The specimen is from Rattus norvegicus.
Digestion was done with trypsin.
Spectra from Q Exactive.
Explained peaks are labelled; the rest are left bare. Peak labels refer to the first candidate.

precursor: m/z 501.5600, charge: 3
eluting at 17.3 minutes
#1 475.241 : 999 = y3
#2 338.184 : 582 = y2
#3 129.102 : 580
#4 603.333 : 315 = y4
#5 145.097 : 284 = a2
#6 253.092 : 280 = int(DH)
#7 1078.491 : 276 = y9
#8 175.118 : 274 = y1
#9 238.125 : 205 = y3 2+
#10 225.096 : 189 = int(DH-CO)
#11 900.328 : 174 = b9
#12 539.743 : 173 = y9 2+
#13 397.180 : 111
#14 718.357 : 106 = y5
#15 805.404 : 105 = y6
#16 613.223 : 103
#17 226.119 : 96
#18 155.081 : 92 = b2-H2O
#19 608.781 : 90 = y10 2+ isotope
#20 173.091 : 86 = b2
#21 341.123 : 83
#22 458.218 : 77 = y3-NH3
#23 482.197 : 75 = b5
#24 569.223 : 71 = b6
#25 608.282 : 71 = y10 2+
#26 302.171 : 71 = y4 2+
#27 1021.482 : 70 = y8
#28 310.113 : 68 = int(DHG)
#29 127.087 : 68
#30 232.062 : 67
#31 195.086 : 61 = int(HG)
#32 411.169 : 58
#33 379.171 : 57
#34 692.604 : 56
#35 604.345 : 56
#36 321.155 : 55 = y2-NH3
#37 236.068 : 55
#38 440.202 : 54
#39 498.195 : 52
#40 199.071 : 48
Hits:
- ATDHGSESDKHYR	90%
PTMs: none; Elemental formula: C61H91N21O24; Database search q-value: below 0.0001; Protein match: Dynamin-like GTPase OPA1, mitochondrial (Opa1, Q2TA68); Residues: 195-207; Protein's organism: Rattus norvegicus; Observed mass: 1501.658 Da